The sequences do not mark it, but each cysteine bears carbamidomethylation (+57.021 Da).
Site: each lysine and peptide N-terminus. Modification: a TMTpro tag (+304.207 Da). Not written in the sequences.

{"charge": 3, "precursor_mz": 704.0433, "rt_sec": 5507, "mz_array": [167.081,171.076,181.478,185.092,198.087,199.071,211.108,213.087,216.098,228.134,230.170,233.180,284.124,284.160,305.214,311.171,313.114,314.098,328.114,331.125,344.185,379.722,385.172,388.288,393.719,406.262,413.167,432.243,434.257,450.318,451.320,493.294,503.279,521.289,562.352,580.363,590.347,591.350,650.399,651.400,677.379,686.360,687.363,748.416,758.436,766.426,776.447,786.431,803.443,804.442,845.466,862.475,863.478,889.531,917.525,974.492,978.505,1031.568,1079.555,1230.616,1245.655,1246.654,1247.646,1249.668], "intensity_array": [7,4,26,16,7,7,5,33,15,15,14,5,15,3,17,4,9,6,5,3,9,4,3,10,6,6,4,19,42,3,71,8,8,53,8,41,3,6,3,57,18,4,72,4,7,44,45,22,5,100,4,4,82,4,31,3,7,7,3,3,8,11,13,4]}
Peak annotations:
451.320	y1
580.363	y2
651.400	y3
766.426	y4
863.478	y5
432.243	y5++
978.505	y6
1079.555	y7
434.257	b1
521.289	b2
804.442	b5
917.525	b6
1031.568	b7
1247.646	b9
562.352	y2-H2O
748.416	y4-H2O
845.466	y5-H2O
503.279	b2-H2O
687.363	b4-H2O
786.431	b5-H2O
1230.616	b9-NH3
406.262	a1
493.294	a2
590.347	a3
776.447	a5
889.531	a6
167.081	SP-H2O internal
185.092	SP internal
198.087	NT-H2O internal
213.087	DP internal
216.098	NT internal
228.134	LN internal
284.124	PDA internal
284.160	PSV internal
313.114	NTD-H2O internal
328.114	DPD internal
331.125	NTD internal
413.167	PDAE internal
305.214	cleaved tag
Ranked matches:
#1 ESPSVLNTDPDAEK (prob. 99%)
PTMs: only the fixed ones | Elemental formula: C78[13C]14H150N18[15N]4O33 | Error: -0.3 ppm | Matched intensity: 83% | Bonds covered: 11 of 13 | Protein match: Potassium/sodium hyperpolarization-activated cyclic nucleotide-gated channel 1 (Hcn1, O88704) | Position in protein: 890-903 | Protein's organism: Mus musculus | Observed mass: 2109.108 Da

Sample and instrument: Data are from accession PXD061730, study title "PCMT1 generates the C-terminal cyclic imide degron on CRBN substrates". Species listed for the study: Homo sapiens and Mus musculus. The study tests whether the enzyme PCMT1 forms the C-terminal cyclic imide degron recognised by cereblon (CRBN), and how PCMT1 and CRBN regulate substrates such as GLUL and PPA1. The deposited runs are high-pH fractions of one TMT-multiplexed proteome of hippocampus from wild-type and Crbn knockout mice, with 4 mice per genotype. The sample: run type: fraction series; material: hippocampus; tmt channels: wild type and Crbn knockout mice (4 each); fraction: 10. Protease: trypsin. The measurements used Orbitrap Eclipse as the mass spectrometer and HCD for fragmentation.